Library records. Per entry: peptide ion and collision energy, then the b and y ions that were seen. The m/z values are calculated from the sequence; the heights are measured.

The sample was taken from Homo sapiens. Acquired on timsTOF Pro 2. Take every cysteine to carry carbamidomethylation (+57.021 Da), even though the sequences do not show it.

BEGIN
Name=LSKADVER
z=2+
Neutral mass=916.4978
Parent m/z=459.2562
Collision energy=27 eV
mz & rel. int. & Annotation \\
304.162 & 3552 & y(2) \\
400.255 & 3745 & b(4) \\
403.230 & 2510 & y(3) \\
518.257 & 1120 & y(4) \\
589.294 & 9999 & y(5) \\
717.389 & 1815 & y(6) \\
804.421 & 5248 & y(7) \\
END

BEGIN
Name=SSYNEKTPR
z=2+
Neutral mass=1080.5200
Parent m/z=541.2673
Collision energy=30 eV
mz & rel. int. & Annotation \\
373.219 & 9999 & y(3) \\
452.178 & 3835 & b(4) \\
501.314 & 4726 & y(4) \\
581.220 & 4863 & b(5) \\
630.357 & 1849 & y(5) \\
709.315 & 753 & b(6) \\
744.400 & 6093 & y(6) \\
810.363 & 1644 & b(7) \\
907.463 & 1849 & y(7) \\
END

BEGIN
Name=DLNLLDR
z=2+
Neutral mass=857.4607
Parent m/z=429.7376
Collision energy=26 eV
mz & rel. int. & Annotation \\
229.118 & 3662 & b(2) \\
290.146 & 2488 & y(2) \\
343.161 & 5727 & b(3) \\
403.230 & 5351 & y(3) \\
456.245 & 4226 & b(4) \\
516.314 & 6664 & y(4) \\
630.357 & 9999 & y(5) \\
743.441 & 1315 & y(6) \\
END

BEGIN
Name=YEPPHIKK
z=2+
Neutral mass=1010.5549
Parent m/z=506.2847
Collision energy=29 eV
mz & rel. int. & Annotation \\
293.113 & 5590 & b(2) \\
525.351 & 4567 & y(4) \\
622.404 & 7323 & y(5) \\
624.278 & 5273 & b(5) \\
719.456 & 9999 & y(6) \\
737.362 & 2047 & b(6) \\
848.499 & 2993 & y(7) \\
END

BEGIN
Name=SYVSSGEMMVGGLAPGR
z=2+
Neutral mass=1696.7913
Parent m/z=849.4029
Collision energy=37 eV
mz & rel. int. & Annotation \\
232.140 & 296 & y(2) \\
251.103 & 2871 & b(2) \\
329.193 & 9999 & y(3) \\
350.171 & 2988 & b(3) \\
400.230 & 4113 & y(4) \\
437.203 & 1711 & b(4) \\
513.314 & 883 & y(5) \\
524.235 & 604 & b(5) \\
570.336 & 2403 & y(6) \\
581.257 & 488 & b(6) \\
627.357 & 7309 & y(7) \\
710.299 & 2137 & b(7) \\
726.426 & 4755 & y(8) \\
841.340 & 1600 & b(8) \\
857.466 & 3549 & y(9) \\
972.380 & 1970 & b(9) \\
988.507 & 2912 & y(10) \\
1071.448 & 2237 & b(10) \\
1117.549 & 1133 & y(11) \\
1128.470 & 828 & b(11) \\
1174.571 & 2959 & y(12) \\
1185.491 & 505 & b(12) \\
1261.603 & 2457 & y(13) \\
1298.576 & 1037 & b(13) \\
1348.635 & 2942 & y(14) \\
1369.613 & 1529 & b(14) \\
1447.703 & 416 & y(15) \\
1466.665 & 68 & b(15) \\
1523.687 & 95 & b(16) \\
END